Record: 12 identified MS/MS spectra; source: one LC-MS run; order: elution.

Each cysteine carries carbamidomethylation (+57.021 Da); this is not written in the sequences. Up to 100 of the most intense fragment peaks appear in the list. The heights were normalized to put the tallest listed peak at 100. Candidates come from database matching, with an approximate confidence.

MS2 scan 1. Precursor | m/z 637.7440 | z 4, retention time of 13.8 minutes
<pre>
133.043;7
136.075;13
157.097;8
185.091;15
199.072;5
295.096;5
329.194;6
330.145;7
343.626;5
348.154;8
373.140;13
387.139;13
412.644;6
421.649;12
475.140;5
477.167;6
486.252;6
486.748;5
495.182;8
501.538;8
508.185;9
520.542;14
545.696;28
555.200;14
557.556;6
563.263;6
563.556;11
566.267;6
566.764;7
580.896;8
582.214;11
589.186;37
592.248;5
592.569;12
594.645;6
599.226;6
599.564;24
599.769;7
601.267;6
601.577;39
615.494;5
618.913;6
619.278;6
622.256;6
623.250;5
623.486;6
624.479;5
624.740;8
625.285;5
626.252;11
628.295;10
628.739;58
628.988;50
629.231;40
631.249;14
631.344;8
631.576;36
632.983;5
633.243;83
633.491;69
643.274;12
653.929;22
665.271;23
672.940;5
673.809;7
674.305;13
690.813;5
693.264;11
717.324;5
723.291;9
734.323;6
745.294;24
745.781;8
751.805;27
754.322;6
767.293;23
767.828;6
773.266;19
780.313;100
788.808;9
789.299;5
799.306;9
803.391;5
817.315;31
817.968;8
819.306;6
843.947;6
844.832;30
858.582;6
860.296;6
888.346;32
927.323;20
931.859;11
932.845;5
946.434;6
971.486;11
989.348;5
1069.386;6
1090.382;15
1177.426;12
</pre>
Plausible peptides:
* PGCCGGPSSEGGCCLSHHRCCR (prob. 99%)
Identified fragments: immonium C(cam) = 133.043; b4 = 475.140; y3-H2O = 477.167; y3 = 495.182; y11+++ = 501.538; y12+++ = 520.542; y8++ = 563.263; y13+++ = 563.556; b6 = 589.186; y14+++ = 592.569; y20++++ = 599.226; b18+++ = 633.243; parent-NH3++++ = 633.491; y9++ = 643.274; y16+++ = 653.929; y17+++ = 672.940; y10++ = 723.291; y19+++ = 745.294; y11++ = 751.805; b8 = 773.266; y12++ = 780.313; y13++ = 844.832; b9 = 860.296; y14++ = 888.346; y15++ = 931.859; b10 = 989.348

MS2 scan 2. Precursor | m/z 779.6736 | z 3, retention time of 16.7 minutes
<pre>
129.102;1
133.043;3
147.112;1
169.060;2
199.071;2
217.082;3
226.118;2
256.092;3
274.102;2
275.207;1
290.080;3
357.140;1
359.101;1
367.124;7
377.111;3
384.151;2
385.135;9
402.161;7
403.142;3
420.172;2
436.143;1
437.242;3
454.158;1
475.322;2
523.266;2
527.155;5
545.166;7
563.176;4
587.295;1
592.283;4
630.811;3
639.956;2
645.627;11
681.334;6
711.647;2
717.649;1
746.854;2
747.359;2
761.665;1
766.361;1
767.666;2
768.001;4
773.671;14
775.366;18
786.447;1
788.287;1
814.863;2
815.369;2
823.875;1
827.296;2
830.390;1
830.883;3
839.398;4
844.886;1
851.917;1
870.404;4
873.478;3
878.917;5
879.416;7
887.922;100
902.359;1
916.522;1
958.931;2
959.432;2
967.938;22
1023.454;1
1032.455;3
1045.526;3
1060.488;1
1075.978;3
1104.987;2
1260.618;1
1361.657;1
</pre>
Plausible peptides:
* EGSECPQGMTSQGDSSSHSLKK (prob. 99%)
Identified fragments: y1-H2O = 129.102; immonium C(cam) = 133.043; y1 = 147.112; b2-H2O = 169.060; int(SE-H2O) = 199.071; int(SE) = 217.082; int(PQ) = 226.118; b3-H2O = 256.092; b3 = 274.102; y2 = 275.207; int(EC) = 290.080; int(SEC-H2O) = 359.101; int(SEC) = 377.111; b4-H2O = 385.135; b4 = 403.142; y8++ = 437.242; y4 = 475.322; y10++ = 523.266; b5-H2O = 545.166; b5 = 563.176; y11++ = 587.295; y12++ = 630.811; y13++ = 681.334; y20+++ = 717.649; y14++ = 746.854; y14++ 13C = 747.359; y15-H2O++ = 766.361; parent-H2O+++ = 773.671; y15++ = 775.366; y7 = 786.447; b7 = 788.287; b8-H2O = 827.296; y16-H2O++ = 830.390; y16-NH3++ = 830.883; y16++ = 839.398; y8 = 873.478; y17-H2O++ = 878.917; y17-NH3++ = 879.416; y17++ = 887.922; y18-H2O++ = 958.931; y18-NH3++ = 959.432; y18++ = 967.938; y19-H2O++ = 1023.454; y19++ = 1032.455; y10 = 1045.526; y20++ = 1075.978; y12 = 1260.618; y13 = 1361.657

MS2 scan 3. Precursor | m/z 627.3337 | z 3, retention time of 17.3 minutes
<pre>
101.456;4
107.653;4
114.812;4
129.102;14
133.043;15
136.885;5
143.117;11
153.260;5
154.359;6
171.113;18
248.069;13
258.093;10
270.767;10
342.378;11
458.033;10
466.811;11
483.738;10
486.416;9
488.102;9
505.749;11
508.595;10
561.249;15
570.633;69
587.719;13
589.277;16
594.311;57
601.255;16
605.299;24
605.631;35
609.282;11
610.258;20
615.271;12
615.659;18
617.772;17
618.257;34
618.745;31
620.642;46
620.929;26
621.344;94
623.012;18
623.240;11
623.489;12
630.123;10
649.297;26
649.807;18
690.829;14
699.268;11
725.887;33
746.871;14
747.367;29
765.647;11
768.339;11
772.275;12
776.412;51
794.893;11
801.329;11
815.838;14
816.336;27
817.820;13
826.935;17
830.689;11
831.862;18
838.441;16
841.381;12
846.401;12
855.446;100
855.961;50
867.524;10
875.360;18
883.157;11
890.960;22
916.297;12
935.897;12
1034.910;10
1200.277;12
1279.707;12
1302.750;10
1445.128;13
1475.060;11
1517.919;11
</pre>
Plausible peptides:
* VAGTTGAHHHAQEPVVIR (prob. 90%)
Identified fragments: a2 = 143.117; b2 = 171.113; y16+++ = 570.633; y17+++ = 594.311; y13++ = 725.887; b15++ = 747.367; y14++ = 776.412; y15++ = 826.935; y16++ = 855.446; y17++ = 890.960

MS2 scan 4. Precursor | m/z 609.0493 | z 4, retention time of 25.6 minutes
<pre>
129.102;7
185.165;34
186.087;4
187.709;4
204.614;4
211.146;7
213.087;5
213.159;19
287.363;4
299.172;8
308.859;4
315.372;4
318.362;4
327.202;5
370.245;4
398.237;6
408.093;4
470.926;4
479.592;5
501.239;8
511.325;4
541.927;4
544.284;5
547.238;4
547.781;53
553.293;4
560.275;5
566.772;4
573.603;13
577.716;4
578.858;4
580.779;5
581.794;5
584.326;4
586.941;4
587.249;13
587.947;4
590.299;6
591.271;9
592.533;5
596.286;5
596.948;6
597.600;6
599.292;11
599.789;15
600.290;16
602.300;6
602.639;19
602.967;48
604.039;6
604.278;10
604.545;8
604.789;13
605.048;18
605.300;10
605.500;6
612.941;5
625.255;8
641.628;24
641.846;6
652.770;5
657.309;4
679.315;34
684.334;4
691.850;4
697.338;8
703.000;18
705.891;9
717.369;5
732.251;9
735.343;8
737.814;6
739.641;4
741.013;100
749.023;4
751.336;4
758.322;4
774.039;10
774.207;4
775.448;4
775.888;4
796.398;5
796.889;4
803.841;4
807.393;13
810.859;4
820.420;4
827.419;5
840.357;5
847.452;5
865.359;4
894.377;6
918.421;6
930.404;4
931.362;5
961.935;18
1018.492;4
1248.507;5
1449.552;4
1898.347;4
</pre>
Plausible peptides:
* LVNALSEDTGHSSYPSHRSFTK (prob. 90%)
Identified fragments: y1-H2O = 129.102; a2 = 185.165; b2 = 213.159; int(NAL) = 299.172; b3 = 327.202; a4 = 370.245; b4 = 398.237; b5 = 511.325; b11-H2O++ = 560.275; y21++++ = 580.779; b12-NH3++ = 604.278; parent-H2O++++ = 604.545; parent-NH3++++ = 604.789; y10++ = 605.300; y17+++ = 641.628; y18+++ = 679.315; y19+++ = 703.000; y20+++ = 741.013; y21+++ = 774.039; y14++ = 796.398; y16++ = 918.421; y17++ = 961.935; y18++ = 1018.492

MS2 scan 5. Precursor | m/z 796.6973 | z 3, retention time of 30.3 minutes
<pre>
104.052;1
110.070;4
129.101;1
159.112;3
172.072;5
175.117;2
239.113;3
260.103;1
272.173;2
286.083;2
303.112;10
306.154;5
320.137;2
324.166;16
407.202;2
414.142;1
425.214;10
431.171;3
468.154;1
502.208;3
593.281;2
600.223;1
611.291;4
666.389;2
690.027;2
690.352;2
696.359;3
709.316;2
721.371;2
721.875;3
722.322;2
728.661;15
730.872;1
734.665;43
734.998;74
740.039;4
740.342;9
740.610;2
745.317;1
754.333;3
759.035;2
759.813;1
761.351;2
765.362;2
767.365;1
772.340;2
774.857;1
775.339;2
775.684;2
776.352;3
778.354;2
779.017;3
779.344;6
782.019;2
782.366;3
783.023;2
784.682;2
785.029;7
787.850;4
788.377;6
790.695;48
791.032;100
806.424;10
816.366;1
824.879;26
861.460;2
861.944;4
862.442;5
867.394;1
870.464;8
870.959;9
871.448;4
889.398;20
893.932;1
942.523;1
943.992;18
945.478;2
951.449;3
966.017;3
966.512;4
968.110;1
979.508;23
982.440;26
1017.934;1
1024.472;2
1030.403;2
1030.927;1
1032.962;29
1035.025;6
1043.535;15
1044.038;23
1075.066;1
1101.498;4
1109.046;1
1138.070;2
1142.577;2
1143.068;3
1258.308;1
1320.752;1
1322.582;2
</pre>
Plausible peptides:
* SVHTWEPWSSSTARESCPQR (prob. 90%)
Identified fragments: immonium H = 110.070; a2 = 159.112; y1 = 175.117; int(HT) = 239.113; b5++ = 306.154; b3 = 324.166; b4-H2O = 407.202; b4 = 425.214; b5-H2O = 593.281; b5 = 611.291; b6-H2O = 722.322; y18+++ = 734.665; y18+++ 13C = 734.998; b6 = 740.342; y13++ = 776.352; parent-H2O+++ = 790.695; parent-NH3+++ = 791.032; y14-NH3++ = 816.366; y14++ = 824.879; y15++ = 889.398; y16++ = 982.440; y17++ = 1032.962; y18++ = 1101.498

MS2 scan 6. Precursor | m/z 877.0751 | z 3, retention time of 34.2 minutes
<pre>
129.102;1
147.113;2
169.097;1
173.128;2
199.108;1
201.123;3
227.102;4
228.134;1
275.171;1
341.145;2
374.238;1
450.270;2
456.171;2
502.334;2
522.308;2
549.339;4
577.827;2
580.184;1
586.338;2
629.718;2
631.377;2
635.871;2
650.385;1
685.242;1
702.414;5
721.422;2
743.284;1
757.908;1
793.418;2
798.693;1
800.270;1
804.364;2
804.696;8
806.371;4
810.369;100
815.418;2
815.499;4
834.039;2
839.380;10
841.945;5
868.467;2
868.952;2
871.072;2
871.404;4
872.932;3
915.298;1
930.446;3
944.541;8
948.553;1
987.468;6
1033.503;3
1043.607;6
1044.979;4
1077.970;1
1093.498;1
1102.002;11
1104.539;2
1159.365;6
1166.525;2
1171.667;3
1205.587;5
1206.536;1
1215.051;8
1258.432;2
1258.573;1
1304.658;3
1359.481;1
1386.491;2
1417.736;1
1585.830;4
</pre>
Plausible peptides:
* LSPENDNDDDEDVQVELAEKVQK (prob. 99%)
Identified fragments: y1-H2O = 129.102; y1 = 147.113; a2 = 173.128; b2 = 201.123; y2 = 275.171; int(PEN) = 341.145; y3 = 374.238; int(PEND) = 456.171; y4 = 502.334; y9++ = 522.308; y10-NH3++ = 577.827; y10++ = 586.338; y5 = 631.377; y11++ = 635.871; int(PENDND) = 685.242; y6 = 702.414; y13++ = 757.908; y21+++ = 810.369; y14++ = 815.418; y7 = 815.499; y22+++ = 839.380; parent-H2O+++ = 871.072; parent-NH3+++ = 871.404; y15++ = 872.932; y16++ = 930.446; y8 = 944.541; y17++ = 987.468; y9 = 1043.607; y18++ = 1044.979; y19-NH3++ = 1093.498; y19++ = 1102.002; y20++ = 1166.525; y10 = 1171.667; y21-NH3++ = 1206.536; y21++ = 1215.051; y22++ = 1258.573; b12 = 1359.481

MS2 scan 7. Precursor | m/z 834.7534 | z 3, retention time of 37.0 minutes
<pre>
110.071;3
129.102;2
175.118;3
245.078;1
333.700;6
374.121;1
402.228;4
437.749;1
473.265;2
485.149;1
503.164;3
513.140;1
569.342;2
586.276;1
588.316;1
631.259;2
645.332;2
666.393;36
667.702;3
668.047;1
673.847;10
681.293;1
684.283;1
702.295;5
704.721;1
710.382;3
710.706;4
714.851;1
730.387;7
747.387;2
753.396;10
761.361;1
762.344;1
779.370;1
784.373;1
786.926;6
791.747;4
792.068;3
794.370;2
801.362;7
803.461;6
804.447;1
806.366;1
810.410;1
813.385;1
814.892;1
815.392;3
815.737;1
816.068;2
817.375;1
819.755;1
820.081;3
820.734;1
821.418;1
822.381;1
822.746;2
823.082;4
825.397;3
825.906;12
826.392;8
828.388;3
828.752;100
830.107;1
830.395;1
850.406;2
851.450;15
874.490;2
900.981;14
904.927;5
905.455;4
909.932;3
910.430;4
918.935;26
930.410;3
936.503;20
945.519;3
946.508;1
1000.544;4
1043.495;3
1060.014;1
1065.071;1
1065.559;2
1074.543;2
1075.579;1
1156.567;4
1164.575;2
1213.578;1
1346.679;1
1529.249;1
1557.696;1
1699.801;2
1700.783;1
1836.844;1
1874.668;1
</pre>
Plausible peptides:
* EDEEKAVEILGNTEAAHPPSPIR (prob. 99%)
Identified fragments: immonium H = 110.071; y1 = 175.118; b2 = 245.078; y6++ = 333.700; b3 = 374.121; y7++ = 402.228; y8++ = 437.749; y9++ = 473.265; b4-H2O = 485.149; b4 = 503.164; y5 = 569.342; y11++ = 588.316; b5 = 631.259; y12++ = 645.332; y6 = 666.393; y13++ = 673.847; b6-H2O = 684.283; b6 = 702.295; y20+++ = 710.382; b13++ = 714.851; y14++ = 730.387; y21+++ = 753.396; b14++ = 779.370; y15++ = 786.926; b7 = 801.362; y7 = 803.461; b15-NH3++ = 806.366; b15++ = 814.892; b15++ 13C = 815.392; parent-H2O+++ = 828.752; b16++ = 850.406; y16++ = 851.450; y8 = 874.490; y17++ = 900.981; b17-H2O++ = 909.932; b17-NH3++ = 910.430; b17++ = 918.935; b8 = 930.410; y18++ = 936.503; y9 = 945.519; y19++ = 1000.544; b9 = 1043.495; y20++ = 1065.071; b10 = 1156.567; b22++ = 1164.575; b11 = 1213.578; y13 = 1346.679; b16 = 1699.801; b17 = 1836.844

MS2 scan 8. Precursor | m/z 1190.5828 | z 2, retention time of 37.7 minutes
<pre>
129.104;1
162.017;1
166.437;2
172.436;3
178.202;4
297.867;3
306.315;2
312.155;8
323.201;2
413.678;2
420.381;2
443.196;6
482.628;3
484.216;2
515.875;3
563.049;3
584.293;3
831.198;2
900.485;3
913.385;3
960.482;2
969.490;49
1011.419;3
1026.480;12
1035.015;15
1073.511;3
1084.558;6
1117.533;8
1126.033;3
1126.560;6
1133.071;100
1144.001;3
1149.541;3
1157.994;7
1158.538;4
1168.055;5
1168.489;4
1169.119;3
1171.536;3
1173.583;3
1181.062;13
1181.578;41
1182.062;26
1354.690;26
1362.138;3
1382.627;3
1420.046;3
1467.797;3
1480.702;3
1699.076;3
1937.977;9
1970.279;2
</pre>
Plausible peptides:
* DPVMPQNMIPLEDSNSHSLKK (prob. 90%)
Identified fragments: y1-H2O = 129.104; b3 = 312.155; b4 = 443.196; y8 = 900.485; b8 = 913.385; y17-H2O++ = 960.482; y17++ = 969.490; b9 = 1026.480; y18++ = 1035.015; y19++ = 1084.558; b20++ = 1117.533; y10-H2O = 1126.560; y20++ = 1133.071; parent-H2O++ = 1181.578; parent-NH3++ = 1182.062; y12 = 1354.690; y13 = 1467.797; b13 = 1480.702; y17 = 1937.977

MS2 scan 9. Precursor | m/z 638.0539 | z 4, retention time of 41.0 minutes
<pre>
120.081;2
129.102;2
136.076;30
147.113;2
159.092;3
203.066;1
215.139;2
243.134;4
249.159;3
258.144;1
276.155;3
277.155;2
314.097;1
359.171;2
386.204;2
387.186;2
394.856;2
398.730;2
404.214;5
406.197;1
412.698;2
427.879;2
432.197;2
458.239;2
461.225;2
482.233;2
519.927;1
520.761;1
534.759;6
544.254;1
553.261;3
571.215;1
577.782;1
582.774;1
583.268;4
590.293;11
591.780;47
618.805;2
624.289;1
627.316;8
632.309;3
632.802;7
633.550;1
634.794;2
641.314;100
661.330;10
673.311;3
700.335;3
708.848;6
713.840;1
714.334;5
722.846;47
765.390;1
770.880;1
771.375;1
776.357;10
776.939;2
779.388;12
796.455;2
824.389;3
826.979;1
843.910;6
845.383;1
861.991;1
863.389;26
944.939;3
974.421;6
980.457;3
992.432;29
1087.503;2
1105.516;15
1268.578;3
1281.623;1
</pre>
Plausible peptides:
* KLEHSNDPFNVYIESDAWQEK (prob. 99%)
Identified fragments: immonium F = 120.081; y1-H2O = 129.102; immonium Y = 136.076; y1 = 147.113; immonium W = 159.092; int(SD) = 203.066; int(LE-CO) = 215.139; int(LE) = 243.134; int(YI-CO) = 249.159; y2-H2O = 258.144; y2 = 276.155; int(YI) = 277.155; int(PFN) = 359.171; y3-H2O = 386.204; y3-NH3 = 387.186; b10+++ = 394.856; y3 = 404.214; int(YIE) = 406.197; b7++ = 412.698; b11+++ = 427.879; y7++ = 432.197; int(PFNV) = 458.239; b8++ = 461.225; b12+++ = 482.233; b13+++ = 519.927; b9++ = 534.759; y9-H2O++ = 544.254; y9++ = 553.261; b10-H2O++ = 582.774; b10-NH3++ = 583.268; y4 = 590.293; b10++ = 591.780; b11-H2O++ = 632.309; b11-NH3++ = 632.802; parent-H2O++++ = 633.550; y10++ = 634.794; b11++ = 641.314; y5 = 661.330; b12-H2O++ = 713.840; b12-NH3++ = 714.334; b12++ = 722.846; b13-NH3++ = 770.880; b13-NH3++ 13C = 771.375; y6 = 776.357; b13++ = 779.388; b7 = 824.389; b14++ = 843.910; y7-H2O = 845.383; y7 = 863.389; b16++ = 944.939; y8-H2O = 974.421; b17++ = 980.457; y8 = 992.432; y9-H2O = 1087.503; y9 = 1105.516; y10 = 1268.578; b11 = 1281.623

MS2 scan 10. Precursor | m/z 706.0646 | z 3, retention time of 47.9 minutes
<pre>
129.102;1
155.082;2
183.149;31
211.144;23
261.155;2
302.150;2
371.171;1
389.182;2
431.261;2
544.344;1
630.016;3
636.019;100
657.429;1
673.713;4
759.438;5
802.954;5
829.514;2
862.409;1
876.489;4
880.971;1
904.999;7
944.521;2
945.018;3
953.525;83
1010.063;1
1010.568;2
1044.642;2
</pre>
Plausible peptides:
* PLPGFSPYNVSKTALLGLNK (prob. 99%)
Identified fragments: y1-H2O = 129.102; int(PG) = 155.082; a2 = 183.149; b2 = 211.144; y2 = 261.155; int(PGF) = 302.150; int(PGFS) = 389.182; y4 = 431.261; y5 = 544.344; y18+++ = 636.019; y6 = 657.429; y19+++ = 673.713; y14++ = 759.438; y15++ = 802.954; y8 = 829.514; y16++ = 876.489; y17++ = 904.999; y18-H2O++ = 944.521; y18-NH3++ = 945.018; y18++ = 953.525; y19++ = 1010.063; y19++ 13C = 1010.568; y10 = 1044.642

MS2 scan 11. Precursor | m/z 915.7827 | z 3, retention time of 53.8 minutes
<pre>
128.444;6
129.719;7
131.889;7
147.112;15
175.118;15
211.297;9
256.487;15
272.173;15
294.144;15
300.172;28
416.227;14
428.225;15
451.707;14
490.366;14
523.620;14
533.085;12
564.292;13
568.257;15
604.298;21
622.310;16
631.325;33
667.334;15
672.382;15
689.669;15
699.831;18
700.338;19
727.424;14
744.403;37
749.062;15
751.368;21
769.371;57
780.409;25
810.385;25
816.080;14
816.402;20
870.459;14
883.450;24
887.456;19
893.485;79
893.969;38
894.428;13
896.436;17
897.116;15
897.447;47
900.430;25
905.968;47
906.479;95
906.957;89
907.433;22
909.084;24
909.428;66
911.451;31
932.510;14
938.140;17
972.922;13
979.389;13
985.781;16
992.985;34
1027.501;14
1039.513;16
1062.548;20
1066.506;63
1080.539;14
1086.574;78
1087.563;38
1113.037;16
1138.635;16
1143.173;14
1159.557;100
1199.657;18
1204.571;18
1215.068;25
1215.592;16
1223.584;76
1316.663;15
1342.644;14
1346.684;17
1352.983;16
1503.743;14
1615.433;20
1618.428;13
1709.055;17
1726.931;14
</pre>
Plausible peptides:
* LWQWFYEETESSDDVEVLTLKK (prob. 90%)
Identified fragments: y1 = 147.112; a2 = 272.173; b2 = 300.172; b3 = 428.225; y16++ = 911.451; y17++ = 992.985; y18++ = 1066.506; y19++ = 1159.557; y20-NH3++ = 1215.068; y20++ = 1223.584

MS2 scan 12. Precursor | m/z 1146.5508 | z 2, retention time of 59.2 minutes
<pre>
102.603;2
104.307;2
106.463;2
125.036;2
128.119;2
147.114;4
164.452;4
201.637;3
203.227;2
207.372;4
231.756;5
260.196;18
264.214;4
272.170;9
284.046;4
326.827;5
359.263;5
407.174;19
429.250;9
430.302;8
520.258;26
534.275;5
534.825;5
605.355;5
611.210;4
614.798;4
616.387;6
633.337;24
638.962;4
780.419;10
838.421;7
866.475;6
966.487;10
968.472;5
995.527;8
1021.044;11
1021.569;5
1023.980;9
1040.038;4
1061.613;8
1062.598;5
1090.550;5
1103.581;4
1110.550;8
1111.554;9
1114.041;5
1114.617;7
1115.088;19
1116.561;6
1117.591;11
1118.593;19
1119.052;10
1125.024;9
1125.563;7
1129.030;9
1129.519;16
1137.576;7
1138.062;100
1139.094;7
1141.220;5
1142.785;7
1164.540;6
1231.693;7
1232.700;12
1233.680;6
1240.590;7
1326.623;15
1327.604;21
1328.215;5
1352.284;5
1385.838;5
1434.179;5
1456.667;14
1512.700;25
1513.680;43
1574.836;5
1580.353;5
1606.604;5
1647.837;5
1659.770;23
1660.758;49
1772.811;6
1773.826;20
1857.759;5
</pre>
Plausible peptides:
* VFCIIFGESEDESYWAVLK (prob. 99%)
Identified fragments: y1 = 147.114; y2 = 260.196; y3 = 359.263; b3 = 407.174; y4 = 430.302; b4 = 520.258; int(FCII) = 534.275; y5 = 616.387; b5 = 633.337; b6 = 780.419; y7 = 866.475; b8 = 966.487; y8 = 995.527; y9 = 1110.550; y9 13C = 1111.554; b10-H2O = 1164.540; y11 = 1326.623; y13 = 1512.700; b13 = 1513.680; y14 = 1659.770; y15 = 1772.811

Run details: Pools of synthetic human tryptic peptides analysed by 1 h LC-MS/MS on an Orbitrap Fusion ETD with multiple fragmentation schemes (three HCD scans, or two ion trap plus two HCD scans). The sample: run type: standard. Fragment ions were generated by HCD. The sample consists of synthetic peptides.